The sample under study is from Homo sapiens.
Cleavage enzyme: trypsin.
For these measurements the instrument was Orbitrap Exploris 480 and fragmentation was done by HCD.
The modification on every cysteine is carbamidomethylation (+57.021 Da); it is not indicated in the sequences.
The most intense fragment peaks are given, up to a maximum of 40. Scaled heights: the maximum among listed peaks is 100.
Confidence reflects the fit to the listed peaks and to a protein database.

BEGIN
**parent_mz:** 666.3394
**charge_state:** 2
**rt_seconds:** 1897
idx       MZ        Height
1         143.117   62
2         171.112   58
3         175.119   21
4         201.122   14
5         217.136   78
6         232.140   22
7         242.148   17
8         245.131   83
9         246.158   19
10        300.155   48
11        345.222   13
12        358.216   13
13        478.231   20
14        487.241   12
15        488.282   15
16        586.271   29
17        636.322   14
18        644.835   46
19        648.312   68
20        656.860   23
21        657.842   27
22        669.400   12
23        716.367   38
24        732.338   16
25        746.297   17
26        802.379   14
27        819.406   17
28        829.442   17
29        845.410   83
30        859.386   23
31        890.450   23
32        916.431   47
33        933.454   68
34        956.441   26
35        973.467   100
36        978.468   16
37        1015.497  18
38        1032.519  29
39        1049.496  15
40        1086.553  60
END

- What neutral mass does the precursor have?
  In daltons, 1330.664, from (m/z − 1.00728) × 2.

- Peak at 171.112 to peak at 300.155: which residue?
  The gap comes to 129.043. The residue that fits is glutamate (E), residue mass 129.043.

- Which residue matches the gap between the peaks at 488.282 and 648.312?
  Subtraction gives 160.030, which matches the residue mass of cysteine (C) with carbamidomethylation (160.031).

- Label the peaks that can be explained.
  175.119,y1+ +R
246.158,y2+ +A
488.282,y4+ +EI
648.312,y5+ +C
819.406,y6+ +K[+43.0058]
933.454,y7+ +N
1032.519,y8+ +V
171.112,b2+ +GL
300.155,b3+ +E
802.379,y6-NH3+
916.431,y7-NH3+
1015.497,y8-NH3+
143.117,a2+

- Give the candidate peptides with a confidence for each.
  GLEVNK[+43.0058]CEIAR (highly likely, 90%)

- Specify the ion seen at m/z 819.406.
  It is y6+ at m/z 819.406: the last 6 residues (KCEIAR), charge 1+.

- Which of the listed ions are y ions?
  y1, y2, y4, y5, y6, y7 and y8.

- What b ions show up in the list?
  b2 and b3.

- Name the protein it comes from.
  Coronin-1A (CORO1A, P31146), residues 326 to 336.